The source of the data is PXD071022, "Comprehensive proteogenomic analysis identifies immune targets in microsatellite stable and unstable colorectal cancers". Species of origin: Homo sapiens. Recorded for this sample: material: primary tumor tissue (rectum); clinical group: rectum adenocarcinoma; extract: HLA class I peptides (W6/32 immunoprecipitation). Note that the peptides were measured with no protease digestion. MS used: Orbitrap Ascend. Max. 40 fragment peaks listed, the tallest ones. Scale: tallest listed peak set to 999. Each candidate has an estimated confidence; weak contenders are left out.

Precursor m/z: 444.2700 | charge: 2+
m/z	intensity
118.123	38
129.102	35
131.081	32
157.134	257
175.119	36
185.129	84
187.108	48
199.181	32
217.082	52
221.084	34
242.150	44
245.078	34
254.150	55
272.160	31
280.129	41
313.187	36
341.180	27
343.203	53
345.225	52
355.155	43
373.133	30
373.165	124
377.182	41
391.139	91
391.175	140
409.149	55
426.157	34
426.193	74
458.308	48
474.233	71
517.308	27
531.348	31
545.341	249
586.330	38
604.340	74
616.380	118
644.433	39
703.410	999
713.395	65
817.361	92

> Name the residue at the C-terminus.
V (valine).

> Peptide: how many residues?
9 residues in total.

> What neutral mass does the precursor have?
Multiplying (m/z − 1.00728) by 2 gives a neutral mass of 886.525 Da.

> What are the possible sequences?
ALSASLARV
Estimated probability: 98%

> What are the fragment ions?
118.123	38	unassigned
129.102	35	unassigned
131.081	32	unassigned
157.134	257	a2
175.119	36	unassigned
185.129	84	b2
187.108	48	unassigned
199.181	32	unassigned
217.082	52	unassigned
221.084	34	unassigned
242.150	44	unassigned
245.078	34	unassigned
254.150	55	b3-H2O
272.160	31	b3
280.129	41	unassigned
313.187	36	unassigned
341.180	27	unassigned
343.203	53	unassigned
345.225	52	y3
355.155	43	unassigned
373.133	30	unassigned
373.165	124	unassigned
377.182	41	unassigned
391.139	91	unassigned
391.175	140	unassigned
409.149	55	unassigned
426.157	34	unassigned
426.193	74	unassigned
458.308	48	y4
474.233	71	unassigned
517.308	27	unassigned
531.348	31	unassigned
545.341	249	y5
586.330	38	unassigned
604.340	74	unassigned
616.380	118	y6
644.433	39	unassigned
703.410	999	y7
713.395	65	unassigned
817.361	92	unassigned